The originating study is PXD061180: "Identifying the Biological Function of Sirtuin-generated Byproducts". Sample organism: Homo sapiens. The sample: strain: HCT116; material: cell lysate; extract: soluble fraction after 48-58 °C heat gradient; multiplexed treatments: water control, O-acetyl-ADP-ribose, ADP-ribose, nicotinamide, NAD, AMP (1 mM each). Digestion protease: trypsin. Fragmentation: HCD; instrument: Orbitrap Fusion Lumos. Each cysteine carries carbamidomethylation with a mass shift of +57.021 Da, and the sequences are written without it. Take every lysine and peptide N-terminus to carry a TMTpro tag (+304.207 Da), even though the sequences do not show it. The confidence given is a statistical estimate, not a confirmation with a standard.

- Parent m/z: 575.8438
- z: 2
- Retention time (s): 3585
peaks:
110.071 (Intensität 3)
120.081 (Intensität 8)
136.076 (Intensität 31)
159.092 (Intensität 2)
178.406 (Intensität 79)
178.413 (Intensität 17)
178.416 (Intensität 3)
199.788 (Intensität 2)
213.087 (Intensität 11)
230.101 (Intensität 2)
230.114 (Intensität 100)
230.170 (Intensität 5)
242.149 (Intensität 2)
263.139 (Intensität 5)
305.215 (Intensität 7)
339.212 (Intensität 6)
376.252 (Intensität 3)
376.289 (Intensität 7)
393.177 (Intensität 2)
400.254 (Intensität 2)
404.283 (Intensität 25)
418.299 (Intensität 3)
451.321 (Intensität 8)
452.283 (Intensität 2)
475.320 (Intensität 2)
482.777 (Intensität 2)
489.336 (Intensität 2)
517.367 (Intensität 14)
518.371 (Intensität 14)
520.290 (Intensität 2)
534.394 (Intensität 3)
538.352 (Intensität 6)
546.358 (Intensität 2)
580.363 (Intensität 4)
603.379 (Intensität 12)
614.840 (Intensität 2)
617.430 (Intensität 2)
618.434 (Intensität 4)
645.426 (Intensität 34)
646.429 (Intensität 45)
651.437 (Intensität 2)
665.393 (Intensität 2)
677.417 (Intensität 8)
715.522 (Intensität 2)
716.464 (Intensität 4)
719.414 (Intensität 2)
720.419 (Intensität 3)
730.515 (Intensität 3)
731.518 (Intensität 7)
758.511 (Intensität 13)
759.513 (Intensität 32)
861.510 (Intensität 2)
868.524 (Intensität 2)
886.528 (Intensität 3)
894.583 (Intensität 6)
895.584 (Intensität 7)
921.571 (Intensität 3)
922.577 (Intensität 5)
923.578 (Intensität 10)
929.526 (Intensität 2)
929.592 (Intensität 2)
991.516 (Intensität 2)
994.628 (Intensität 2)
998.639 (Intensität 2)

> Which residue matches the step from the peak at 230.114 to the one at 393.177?
Gap: 163.063 | Match: tyrosine (Y) | Residue mass: 163.063

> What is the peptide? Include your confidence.
VLQLYPN (fairly confident, 90%)

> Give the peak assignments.
y2	230.114
y3	393.177
b1	404.283
b2	517.367
b3	645.426
b4	758.511
b5	921.571
y2-NH3	213.087
a1	376.289
a3	617.430
a4	730.515
Y immonium	136.076
cleaved tag	305.215

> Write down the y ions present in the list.
y2 and y3.

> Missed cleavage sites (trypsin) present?
Zero.

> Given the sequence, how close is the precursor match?
m/z calculated: 575.8432. Resulting error: +1.0 ppm.

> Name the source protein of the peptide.
Peptidyl-prolyl cis-trans isomerase FKBP4 (FKBP4, Q02790), residues 379 to 385.